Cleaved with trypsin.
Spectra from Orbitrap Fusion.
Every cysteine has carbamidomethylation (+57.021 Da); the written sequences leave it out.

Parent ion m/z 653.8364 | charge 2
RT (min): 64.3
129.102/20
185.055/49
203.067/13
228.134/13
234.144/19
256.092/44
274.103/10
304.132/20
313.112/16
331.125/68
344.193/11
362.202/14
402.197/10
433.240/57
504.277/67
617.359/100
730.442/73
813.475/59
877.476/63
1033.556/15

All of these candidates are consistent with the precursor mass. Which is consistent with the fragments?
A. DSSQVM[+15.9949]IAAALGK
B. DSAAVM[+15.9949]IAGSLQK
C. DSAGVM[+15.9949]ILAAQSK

Best fit: C

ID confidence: 99%
Fragment ions:
129.10 → y1-H2O
185.06 → b2-H2O
203.07 → b2
228.13 → int AGV
234.14 → y2
256.09 → b3-H2O
274.10 → b3
304.13 → int GVM[+15.9949]
313.11 → b4-H2O
331.13 → b4
344.19 → y3-H2O
362.20 → y3
433.24 → y4
504.28 → y5
617.36 → y6
730.44 → y7
877.48 → y8
1033.56 → y10